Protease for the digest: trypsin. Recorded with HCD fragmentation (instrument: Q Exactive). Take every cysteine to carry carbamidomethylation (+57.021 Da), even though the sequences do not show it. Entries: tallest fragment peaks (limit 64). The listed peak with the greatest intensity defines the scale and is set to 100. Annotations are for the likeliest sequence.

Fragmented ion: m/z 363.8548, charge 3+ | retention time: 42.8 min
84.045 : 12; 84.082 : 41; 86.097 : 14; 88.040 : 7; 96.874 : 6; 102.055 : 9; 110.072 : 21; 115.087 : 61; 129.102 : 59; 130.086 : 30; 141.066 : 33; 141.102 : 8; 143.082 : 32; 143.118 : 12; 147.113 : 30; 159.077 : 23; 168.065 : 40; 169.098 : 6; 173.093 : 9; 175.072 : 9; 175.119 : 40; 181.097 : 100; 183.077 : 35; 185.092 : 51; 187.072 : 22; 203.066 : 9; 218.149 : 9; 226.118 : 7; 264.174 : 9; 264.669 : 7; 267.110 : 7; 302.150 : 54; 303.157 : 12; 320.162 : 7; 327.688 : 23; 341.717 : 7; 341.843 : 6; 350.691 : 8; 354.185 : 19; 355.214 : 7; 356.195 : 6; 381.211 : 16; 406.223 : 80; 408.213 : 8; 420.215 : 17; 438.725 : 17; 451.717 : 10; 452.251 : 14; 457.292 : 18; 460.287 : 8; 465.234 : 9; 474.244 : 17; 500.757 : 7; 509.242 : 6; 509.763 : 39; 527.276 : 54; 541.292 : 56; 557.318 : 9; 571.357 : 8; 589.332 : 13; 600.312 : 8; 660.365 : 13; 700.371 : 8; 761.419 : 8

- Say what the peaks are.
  {"84.045": "E-18 immonium", "84.082": "K-17 immonium", "88.040": "D immonium", "102.055": "E immonium", "115.087": "a2", "129.102": "y1-18", "130.086": "y1-17", "143.082": "b2", "147.113": "y1", "381.211": "y7^2", "438.725": "y8^2", "460.287": "y4", "465.234": "y9-18^2", "474.244": "y9^2", "500.757": "y10-18^2", "509.763": "y10^2", "589.332": "y5", "660.365": "y6", "761.419": "y7"}

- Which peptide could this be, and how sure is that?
  * AAADTAEANKK, 90%

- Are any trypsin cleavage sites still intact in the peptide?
  Total missed: 1 (after K10).